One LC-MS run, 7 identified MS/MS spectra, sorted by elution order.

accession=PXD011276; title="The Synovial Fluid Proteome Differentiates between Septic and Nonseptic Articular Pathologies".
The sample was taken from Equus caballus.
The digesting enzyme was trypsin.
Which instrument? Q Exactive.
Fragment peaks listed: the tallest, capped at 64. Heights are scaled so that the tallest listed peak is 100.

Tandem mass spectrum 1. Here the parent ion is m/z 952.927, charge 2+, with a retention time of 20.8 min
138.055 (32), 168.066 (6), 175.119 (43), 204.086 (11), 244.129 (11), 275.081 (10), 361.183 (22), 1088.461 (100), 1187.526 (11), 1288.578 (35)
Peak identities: 175.119 y1 +R, 361.183 y3 +AD, 1088.461 y10, 1187.526 y11 +V, 1288.578 y12 +T, 244.129 b2 +KD, 275.081 internal NC(+57.02)
Best hit: KDNC(+57.02)VTVPNSGQEDADR
How sure: high
Runners-up: none
Bonds covered: 6 of 16; Source protein: Cartilage oligomeric matrix protein (COMP, F6U3D3); Protein positions: 293-309; Measured neutral mass: 1903.839 Da

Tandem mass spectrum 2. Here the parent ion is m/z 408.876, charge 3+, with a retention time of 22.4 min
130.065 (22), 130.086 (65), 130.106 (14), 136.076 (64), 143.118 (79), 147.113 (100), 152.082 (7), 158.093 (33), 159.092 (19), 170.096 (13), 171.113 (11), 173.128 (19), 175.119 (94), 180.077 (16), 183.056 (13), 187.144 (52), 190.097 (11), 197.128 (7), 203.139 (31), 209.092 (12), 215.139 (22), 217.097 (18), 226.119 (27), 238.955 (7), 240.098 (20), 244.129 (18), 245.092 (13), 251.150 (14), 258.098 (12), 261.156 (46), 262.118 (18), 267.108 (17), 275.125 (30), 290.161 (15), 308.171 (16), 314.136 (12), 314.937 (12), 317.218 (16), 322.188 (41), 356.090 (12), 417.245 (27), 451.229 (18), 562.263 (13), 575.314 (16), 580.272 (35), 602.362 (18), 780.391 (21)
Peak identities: 175.119 y1 +R, 322.188 y2 +F, 451.229 y3 +E, 226.119 y3^2, 580.272 y4 +E, 780.391 y6 +SI, 171.113 b2 +GL, 308.171 b3 +H, 158.093 y1-NH3, 562.263 y4-H2O, 290.161 b3-H2O, 143.118 a2
Best hit: GLHHSIEEFR
How sure: very high
Runners-up: none
Bonds covered: 7 of 9; Source protein: Plectin (PLEC, A0A9L0RSR0); Protein positions: 790-799; Measured neutral mass: 1223.606 Da

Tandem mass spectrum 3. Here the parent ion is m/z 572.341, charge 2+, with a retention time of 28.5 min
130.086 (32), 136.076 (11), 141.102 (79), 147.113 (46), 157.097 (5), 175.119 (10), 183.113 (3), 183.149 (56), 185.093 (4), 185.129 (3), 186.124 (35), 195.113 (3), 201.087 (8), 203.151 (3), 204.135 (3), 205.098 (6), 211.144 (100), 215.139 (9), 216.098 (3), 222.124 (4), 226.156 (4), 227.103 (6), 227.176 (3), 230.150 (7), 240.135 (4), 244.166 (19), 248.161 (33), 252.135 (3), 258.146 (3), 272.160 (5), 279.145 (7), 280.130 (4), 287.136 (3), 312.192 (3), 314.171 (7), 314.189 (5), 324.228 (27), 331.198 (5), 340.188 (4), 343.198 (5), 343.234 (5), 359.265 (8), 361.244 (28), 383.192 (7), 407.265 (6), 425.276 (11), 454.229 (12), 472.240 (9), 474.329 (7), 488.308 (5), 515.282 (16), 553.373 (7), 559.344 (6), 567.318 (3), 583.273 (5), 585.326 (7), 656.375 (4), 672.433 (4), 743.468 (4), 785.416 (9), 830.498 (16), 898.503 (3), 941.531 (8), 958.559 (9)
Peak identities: 147.113 y1 +K, 359.265 y3 +LV, 488.308 y4 +E, 559.344 y5 +A, 656.375 b6, 785.416 b7 +E, 898.503 b8 +L, 130.086 y1-NH3, 183.113 b2-H2O
Best hit: ISRLDAELVK
How sure: very high
Runners-up: none
Bonds covered: 5 of 9; Measured neutral mass: 1142.667 Da

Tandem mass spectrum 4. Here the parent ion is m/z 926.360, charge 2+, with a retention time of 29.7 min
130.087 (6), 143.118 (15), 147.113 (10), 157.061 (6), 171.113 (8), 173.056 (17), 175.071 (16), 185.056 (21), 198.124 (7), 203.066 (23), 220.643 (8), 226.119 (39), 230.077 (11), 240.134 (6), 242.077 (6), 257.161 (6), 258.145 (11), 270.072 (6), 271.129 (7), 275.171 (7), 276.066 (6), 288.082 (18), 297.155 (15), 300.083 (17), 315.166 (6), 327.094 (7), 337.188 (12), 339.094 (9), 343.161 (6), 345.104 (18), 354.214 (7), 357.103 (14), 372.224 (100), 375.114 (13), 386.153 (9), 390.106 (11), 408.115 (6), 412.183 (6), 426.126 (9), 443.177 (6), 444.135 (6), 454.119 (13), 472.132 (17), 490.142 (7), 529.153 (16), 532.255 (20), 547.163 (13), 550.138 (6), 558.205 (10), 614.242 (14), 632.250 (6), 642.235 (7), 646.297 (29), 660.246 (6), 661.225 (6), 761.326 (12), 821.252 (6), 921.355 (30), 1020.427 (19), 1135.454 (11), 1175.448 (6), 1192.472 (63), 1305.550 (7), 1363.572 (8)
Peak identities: 147.113 y1 +K, 275.171 y2 +Q, 372.224 y3 +P, 532.255 y4 +C(+57.02), 646.297 y5 +N, 761.326 y6 +D, 921.355 y7 +C(+57.02), 1020.427 y8 +V, 1135.454 y9 +D, 1192.472 y10 +G, 1305.550 y11 +I, 203.066 b2 +DS, 375.114 b4 +DG, 490.142 b5 +D, 547.163 b6 +G, 660.246 b7 +I, 130.087 y1-NH3, 257.161 y2-H2O, 258.145 y2-NH3, 354.214 y3-H2O, 1175.448 y10-NH3, 185.056 b2-H2O, 300.083 b3-H2O, 357.103 b4-H2O, 472.132 b5-H2O, 529.153 b6-H2O, 642.235 b7-H2O, 175.071 a2, 632.250 a7, 143.118 internal GI-CO, 171.113 internal GI, 173.056 internal DG, 198.124 internal PQ-CO, 226.119 internal PQ, 230.077 internal DN, 276.066 internal C(+57.02)D, 288.082 internal DGD, 343.161 internal GDGI, 345.104 internal DGDG, 390.106 internal C(+57.02)DN, 550.138 internal C(+57.02)DNC(+57.02)
Best hit: DSDGDGIGDVC(+57.02)DNC(+57.02)PQK
How sure: very high
Runners-up: none
Bonds covered: 14 of 16; Source protein: Cartilage oligomeric matrix protein (COMP, F6U3D3); Protein positions: 401-417; Measured neutral mass: 1850.705 Da

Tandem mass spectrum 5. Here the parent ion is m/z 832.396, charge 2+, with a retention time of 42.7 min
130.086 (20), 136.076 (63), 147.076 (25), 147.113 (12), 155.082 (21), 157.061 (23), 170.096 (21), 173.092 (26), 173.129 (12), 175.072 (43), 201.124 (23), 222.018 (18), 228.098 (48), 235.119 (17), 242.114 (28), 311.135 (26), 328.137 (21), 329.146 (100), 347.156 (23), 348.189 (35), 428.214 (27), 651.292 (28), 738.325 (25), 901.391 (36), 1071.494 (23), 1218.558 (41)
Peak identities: 147.113 y1 +K, 348.189 y3 +NS, 651.292 y6 +STD, 738.325 y7 +S, 901.391 y8 +Y, 1071.494 y10 +GL, 1218.558 y11 +F, 175.072 b2 +SS, 347.156 b4 +AT, 130.086 y1-NH3, 157.061 b2-H2O, 228.098 b3-H2O, 329.146 b4-H2O, 428.214 b5-H2O, 147.076 a2, 155.082 internal AT-H2O, 173.092 internal AT, 173.129 internal TV-CO, 201.124 internal TV, 136.076 Y immonium
Best hit: SSATVFGLYSSTDNSK
How sure: very high
Runners-up: none
Bonds covered: 9 of 15; Source protein: Thrombospondin-4 (THBS4, F7E0P3); Protein positions: 70-85; Measured neutral mass: 1662.777 Da

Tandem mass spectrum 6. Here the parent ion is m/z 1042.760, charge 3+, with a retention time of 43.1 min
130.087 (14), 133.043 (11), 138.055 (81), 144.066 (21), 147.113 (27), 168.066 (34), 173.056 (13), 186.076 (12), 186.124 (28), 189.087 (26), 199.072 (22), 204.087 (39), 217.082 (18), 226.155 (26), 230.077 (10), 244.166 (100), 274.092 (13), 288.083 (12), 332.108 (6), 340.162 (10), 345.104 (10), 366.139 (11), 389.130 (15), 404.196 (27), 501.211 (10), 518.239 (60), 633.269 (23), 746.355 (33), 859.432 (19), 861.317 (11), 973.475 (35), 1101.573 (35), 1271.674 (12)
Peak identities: 147.113 y1 +K, 244.166 y2 +P, 404.196 y3 +C(+57.02), 518.239 y4 +N, 633.269 y5 +D, 746.355 y6 +L, 859.432 y7 +I, 973.475 y8 +N, 1101.573 y9 +K, 1271.674 y11 +GI, 217.082 b2 +DT, 332.108 b3 +D, 389.130 b4 +G, 861.317 b9, 130.087 y1-NH3, 226.155 y2-H2O, 501.211 y4-NH3, 199.072 b2-H2O, 189.087 a2, 173.056 internal DG, 186.124 internal GK, 230.077 internal DN, 288.083 internal DGD, 345.104 internal DGDG, 133.043 C(cam) immonium
Best hit: DTDGDGKGDAC(+57.02)DDDMDGDGIKNILDNC(+57.02)PK
How sure: very high
Runners-up: none
Bonds covered: 14 of 28; Source protein: Thrombospondin-4 (THBS4, F7E0P3); Protein positions: 556-584; Measured neutral mass: 3125.258 Da

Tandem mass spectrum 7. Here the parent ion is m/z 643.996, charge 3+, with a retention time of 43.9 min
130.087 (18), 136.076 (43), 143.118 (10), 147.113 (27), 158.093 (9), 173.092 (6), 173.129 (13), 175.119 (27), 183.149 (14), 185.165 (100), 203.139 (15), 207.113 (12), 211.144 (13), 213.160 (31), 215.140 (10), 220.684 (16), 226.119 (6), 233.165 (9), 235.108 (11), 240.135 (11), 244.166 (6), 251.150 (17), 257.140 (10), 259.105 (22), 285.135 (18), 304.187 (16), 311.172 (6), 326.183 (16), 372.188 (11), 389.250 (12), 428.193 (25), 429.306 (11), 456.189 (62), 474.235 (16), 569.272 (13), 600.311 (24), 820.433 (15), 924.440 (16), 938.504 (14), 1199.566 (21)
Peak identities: 147.113 y1 +K, 389.250 y3 +NK, 924.440 y7, 1199.566 y9 +FQ, 213.160 b2 +IV, 130.087 y1-NH3, 372.188 y6-H2O^2, 600.311 b6-H2O, 185.165 a2, 207.113 internal FS-CO, 235.108 internal FS, 259.105 internal SGN, 136.076 Y immonium
Best hit: IVFSGNLFQYQEDNKK
How sure: high
Runners-up: none
Bonds covered: 5 of 15; Source protein: Protein Niban 2 (NIBAN2, A0A9L0SAP2); Protein positions: 143-158; Measured neutral mass: 1928.966 Da